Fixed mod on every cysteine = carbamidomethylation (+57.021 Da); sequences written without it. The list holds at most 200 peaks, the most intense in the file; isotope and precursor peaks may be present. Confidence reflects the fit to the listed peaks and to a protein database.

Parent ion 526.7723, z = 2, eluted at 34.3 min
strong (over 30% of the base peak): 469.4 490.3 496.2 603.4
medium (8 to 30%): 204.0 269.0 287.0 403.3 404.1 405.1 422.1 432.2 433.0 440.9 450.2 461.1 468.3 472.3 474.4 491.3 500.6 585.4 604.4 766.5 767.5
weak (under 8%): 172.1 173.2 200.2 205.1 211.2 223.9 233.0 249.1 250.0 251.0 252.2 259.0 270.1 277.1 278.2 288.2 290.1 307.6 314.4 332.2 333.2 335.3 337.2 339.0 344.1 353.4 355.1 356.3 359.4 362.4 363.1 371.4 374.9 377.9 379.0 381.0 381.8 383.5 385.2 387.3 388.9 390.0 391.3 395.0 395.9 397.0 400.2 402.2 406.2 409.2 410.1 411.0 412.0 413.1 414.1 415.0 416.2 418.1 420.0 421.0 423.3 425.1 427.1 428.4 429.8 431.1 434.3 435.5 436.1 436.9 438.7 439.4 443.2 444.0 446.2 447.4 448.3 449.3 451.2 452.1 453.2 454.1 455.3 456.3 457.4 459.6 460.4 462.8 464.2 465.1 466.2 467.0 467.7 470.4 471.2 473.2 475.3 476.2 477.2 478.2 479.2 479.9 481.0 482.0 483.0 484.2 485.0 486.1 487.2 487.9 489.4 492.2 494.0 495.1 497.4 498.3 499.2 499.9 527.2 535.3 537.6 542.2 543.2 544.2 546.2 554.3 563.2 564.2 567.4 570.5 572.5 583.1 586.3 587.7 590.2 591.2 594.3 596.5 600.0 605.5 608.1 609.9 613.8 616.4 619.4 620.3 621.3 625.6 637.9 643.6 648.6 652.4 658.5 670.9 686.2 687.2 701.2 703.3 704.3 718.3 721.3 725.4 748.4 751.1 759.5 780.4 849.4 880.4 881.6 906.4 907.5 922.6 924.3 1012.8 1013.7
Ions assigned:
ion	m/z
y(2)	204.0
y(3)	332.2
y(4)	403.3
y(5)	490.3
y(6)	603.4
y(7)	766.5
y(8)++	440.9
y(9)++	469.4
b(2)	173.2
b(3)	287.0
b(4)	450.2
b(5)	563.2
b(9)	906.4
y(5)-H2O	472.3
y(6)-H2O	585.4
b(3)-H2O	269.0
b(4)-H2O	432.2
b(4)-NH3	433.0
b(5)-NH3	546.2
b(7)-H2O	703.3
a(4)	422.1
b(4) M+1	451.2
y(5) M+1	491.3
b(5) M+1	564.2
y(6) M+1	604.4
y(7) M+1	767.5
Suggested sequence: DGNYISAKGK - near certain
Share of listed intensity explained: 48%
Cleavages seen: 9 of 9
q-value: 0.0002
Precursor neutral mass: 1051.530 Da

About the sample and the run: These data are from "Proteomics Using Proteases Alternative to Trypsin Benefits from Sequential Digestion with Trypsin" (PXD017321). Material from Schizosaccharomyces pombe OY26 was analysed. Recorded for this sample: strain: oy26; material: whole cell lysate; extract: in-gel digest with AspN. Digestion enzyme: Asp-N. The measurements used LTQ Orbitrap Elite as the mass spectrometer and CID for fragmentation. Expect fragment mass errors of up to 0.5 m/z.